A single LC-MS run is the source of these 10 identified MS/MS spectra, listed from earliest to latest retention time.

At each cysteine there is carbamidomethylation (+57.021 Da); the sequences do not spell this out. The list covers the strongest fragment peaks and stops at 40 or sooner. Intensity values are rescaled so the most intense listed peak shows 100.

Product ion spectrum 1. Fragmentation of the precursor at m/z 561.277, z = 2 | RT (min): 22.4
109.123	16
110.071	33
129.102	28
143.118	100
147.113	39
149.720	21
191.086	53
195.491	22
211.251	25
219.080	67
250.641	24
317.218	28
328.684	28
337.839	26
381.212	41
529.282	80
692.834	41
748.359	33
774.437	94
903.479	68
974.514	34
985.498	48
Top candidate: M[+15.9949]AETIQDAVK, 99%
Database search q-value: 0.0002
Order not fixed by the main ion series: T4-D7, A8-V9
Assignments: y(1)-H2O (129.102), y(1) (147.113), a(2) (191.086), b(2) (219.080), y(3) (317.218), y(6)-NH3++ (328.684), precursor-CH4SO++ (529.282), y(7) (774.437), y(8) (903.479), y(9) (974.514)

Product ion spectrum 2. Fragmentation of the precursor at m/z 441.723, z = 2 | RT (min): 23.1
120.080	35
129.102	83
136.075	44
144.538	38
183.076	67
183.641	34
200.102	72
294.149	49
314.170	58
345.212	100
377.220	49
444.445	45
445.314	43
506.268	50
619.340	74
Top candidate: AQIEFM[+15.9949]K, 90%
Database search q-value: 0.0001
Order not fixed by the main ion series: A1-Q2, I3-F5, M6-K7
Assignments: immonium F (120.080), y(1)-H2O (129.102), b(2)-NH3 (183.076), b(2) (200.102), y(2) (294.149), y(3)-CH4SO (377.220), y(5)-CH4SO (619.340)

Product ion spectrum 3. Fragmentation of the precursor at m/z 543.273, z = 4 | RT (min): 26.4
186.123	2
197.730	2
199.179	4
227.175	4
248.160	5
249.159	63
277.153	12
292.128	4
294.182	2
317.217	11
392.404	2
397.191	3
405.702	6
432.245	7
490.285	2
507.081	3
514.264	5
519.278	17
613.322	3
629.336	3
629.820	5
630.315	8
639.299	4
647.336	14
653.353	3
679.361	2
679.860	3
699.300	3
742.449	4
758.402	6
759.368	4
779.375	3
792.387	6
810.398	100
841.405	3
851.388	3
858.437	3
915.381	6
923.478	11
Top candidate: LRDEVSGNHLHVCYIETK, 90%
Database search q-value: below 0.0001
Order not fixed by the main ion series: L1-E4, S6-H11, I15-E16, T17-K18
Assignments: y(2) (248.160), y(4) (490.285), b(4) (514.264), b(5) (613.322), b(11)++ (629.820), y(5) (653.353), b(12)++ (679.361), b(12)++ isotope (679.860), b(13)++ (759.368), y(13)++ (779.375)

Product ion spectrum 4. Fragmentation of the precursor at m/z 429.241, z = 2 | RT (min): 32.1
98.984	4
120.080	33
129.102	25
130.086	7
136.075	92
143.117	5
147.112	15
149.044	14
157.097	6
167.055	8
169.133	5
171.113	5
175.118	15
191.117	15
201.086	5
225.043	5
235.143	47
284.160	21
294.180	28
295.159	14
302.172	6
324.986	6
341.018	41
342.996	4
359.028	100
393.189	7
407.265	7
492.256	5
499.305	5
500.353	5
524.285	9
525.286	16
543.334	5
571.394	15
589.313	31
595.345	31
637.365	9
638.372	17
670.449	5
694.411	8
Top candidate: YVSTLFK, 99%
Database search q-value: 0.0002
Order not fixed by the main ion series: S3-T4
Assignments: immonium F (120.080), y(1)-H2O (129.102), y(1)-NH3 (130.086), immonium Y (136.075), y(1) (147.112), a(2) (235.143), int(STL-H2O) (284.160), y(2) (294.180), int(STL) (302.172), y(3) (407.265), y(5) (595.345), y(6) (694.411)

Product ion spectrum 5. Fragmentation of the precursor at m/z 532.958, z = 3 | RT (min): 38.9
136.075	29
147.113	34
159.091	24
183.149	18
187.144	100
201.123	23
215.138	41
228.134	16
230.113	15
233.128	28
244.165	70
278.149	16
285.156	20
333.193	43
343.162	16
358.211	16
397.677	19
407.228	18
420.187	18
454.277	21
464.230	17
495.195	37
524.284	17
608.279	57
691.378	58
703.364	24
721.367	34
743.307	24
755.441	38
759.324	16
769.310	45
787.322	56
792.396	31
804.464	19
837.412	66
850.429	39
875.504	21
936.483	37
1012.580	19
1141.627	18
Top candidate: LNDIEGSLSTIGLHK, 90%
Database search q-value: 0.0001
Order not fixed by the main ion series: L1-N2, G6-L8, S9-I11, G12-H14
Assignments: y(1) (147.113), b(2) (228.134), b(3) (343.162), y(4) (454.277), y(7) (755.441), y(10) (1012.580), y(11) (1141.627)
Another precursor seems to contribute: NNHELIALGNIYPK, 3+, precursor 532.62. Ions: y(2) (244.165), y(3) (407.228), b(4) (495.195), b(5) (608.279), y(6) (691.378), b(6) (721.367), b(7) (792.396), y(7) (804.464), y(8) (875.504)

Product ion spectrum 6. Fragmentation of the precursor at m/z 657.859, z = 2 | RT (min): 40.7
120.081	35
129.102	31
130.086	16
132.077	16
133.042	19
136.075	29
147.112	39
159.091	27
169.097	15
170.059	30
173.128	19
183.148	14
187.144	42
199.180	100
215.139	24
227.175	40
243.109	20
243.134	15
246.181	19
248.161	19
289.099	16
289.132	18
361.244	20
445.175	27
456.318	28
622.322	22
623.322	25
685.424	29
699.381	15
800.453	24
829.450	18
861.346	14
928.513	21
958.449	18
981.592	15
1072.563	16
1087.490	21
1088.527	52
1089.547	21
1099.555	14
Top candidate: ILCQYYLLTK, 99%
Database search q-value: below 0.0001
Order not fixed by the main ion series: Y5-L7
Assignments: y(1)-H2O (129.102), y(1)-NH3 (130.086), immonium C(cam) (133.042), immonium Y (136.075), y(1) (147.112), a(2) (199.180), b(2) (227.175), y(2) (248.161), y(3) (361.244), y(4)-H2O (456.318), y(6) (800.453), y(7) (928.513)

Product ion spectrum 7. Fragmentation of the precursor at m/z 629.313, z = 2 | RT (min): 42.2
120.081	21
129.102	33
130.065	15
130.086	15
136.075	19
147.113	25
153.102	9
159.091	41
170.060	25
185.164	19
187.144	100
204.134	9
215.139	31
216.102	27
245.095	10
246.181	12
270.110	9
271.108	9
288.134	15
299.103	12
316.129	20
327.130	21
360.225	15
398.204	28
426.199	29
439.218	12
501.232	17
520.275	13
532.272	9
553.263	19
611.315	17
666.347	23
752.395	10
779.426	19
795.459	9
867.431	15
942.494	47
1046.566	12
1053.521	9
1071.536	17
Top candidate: WEYLLNYEK, 99%
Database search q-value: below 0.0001
Order not fixed by the main ion series: Y7-E8
Assignments: y(1)-H2O (129.102), y(1)-NH3 (130.086), immonium Y (136.075), y(1) (147.113), immonium W (159.091), a(2) (288.134), b(2) (316.129), y(3) (439.218), y(4) (553.263), y(5) (666.347), y(6) (779.426), y(7) (942.494), y(8)-H2O (1053.521), y(8) (1071.536)

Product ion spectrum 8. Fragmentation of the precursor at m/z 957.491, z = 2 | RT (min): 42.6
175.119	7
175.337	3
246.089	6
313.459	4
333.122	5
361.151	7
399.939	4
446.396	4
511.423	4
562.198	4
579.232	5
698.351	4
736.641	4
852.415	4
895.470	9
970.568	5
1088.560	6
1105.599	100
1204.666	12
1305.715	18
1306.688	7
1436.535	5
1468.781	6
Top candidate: ISMNYTVPISQTYQIR, 90%
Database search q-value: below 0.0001
Order not fixed by the main ion series: I1-N4, P8-I9, S10-I15
Assignments: y(1) (175.119), int(MN) (246.089), int(SMN) (333.122), y(7) (895.470), y(9) (1105.599), y(10) (1204.666), y(11) (1305.715), y(12) (1468.781)

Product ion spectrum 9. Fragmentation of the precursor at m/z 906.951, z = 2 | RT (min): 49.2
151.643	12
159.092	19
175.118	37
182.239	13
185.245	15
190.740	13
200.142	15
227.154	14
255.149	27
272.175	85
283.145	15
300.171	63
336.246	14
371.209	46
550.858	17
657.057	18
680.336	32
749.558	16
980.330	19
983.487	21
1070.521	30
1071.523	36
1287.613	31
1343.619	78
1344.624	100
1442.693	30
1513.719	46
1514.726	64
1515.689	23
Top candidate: WLAVGSESGFVNLYDR, 90%
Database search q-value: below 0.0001
Order not fixed by the main ion series: W1-L2, G5-E7, G9-V11, N12-D15
Assignments: immonium W (159.092), y(1) (175.118), a(2) (272.175), b(2) (300.171), b(3) (371.209), y(5) (680.336), y(8) (983.487), y(9) (1070.521), y(9) isotope (1071.523), y(12) (1343.619), y(12) isotope (1344.624), y(13) (1442.693), y(14) (1513.719), y(14) isotope (1514.726)

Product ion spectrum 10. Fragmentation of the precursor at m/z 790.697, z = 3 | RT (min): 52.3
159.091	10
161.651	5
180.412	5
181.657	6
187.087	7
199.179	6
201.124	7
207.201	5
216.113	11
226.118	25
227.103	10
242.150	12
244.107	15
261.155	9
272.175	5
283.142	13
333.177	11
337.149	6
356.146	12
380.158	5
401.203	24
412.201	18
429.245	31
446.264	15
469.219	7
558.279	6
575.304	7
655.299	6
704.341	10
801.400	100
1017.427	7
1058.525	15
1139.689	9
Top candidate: GWSYFAEDIGDAGSIPEELGEK, 90%
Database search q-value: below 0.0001
Order not fixed by the main ion series: G1-W2, S3-A12, G13-I15, G20-K22
Assignments: immonium W (159.091), int(SI) (201.124), a(2) (216.113), int(PE) (227.103), b(2) (244.107), y(3) (333.177), int(PEE) (356.146), y(7)++ (401.203), y(4) (446.264), y(5)-NH3 (558.279), y(5) (575.304), y(6) (704.341), y(7) (801.400), y(10) (1058.525)

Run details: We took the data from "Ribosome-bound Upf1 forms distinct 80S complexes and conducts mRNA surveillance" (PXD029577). organism=Saccharomyces cerevisiae. Recorded for this sample: method: Orbitrap Fusion Lumos, C-terminal FLAG tag dataset. Proteins were subjected to digestion with trypsin.